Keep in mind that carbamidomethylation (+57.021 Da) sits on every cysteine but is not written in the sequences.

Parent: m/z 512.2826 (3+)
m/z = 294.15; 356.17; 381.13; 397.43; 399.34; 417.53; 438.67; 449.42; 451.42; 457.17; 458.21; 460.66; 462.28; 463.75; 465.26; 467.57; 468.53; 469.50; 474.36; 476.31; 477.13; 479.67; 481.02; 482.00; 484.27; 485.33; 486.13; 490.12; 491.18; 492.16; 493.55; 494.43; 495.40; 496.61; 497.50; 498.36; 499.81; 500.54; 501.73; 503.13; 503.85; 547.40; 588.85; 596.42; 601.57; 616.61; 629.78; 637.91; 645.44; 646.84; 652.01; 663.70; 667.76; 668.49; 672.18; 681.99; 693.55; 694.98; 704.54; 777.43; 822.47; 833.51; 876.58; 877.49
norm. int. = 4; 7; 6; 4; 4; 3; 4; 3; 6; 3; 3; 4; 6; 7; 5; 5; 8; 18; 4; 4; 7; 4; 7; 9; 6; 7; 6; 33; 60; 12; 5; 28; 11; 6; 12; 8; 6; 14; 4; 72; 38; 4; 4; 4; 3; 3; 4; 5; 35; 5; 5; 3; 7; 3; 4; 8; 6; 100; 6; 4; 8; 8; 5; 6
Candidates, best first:
#1 K[+43.0058]QQLSDYNRLVK, possible
#2 [+43.0058]-KQQLSDYNRLVK, unlikely
Positional isomers that this scan does not fully resolve.
Precursor neutral mass: 1533.826 Da
What each peak is (top candidate):
645.44: b10 2+
694.98: b11 2+
497.50: y4-H2O or y8 2+

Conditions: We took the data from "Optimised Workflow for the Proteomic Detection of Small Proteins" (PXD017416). The sample material stems from Bacillus subtilis subsp. subtilis str. 168. Experimental condition: strain: 168 trp+; material: cells; extract: Lys-C digest; method: LTQ Orbitrap Elite, CID. The fragmentation method was CID. Low-resolution MS/MS; allow 0.5 m/z on fragment masses.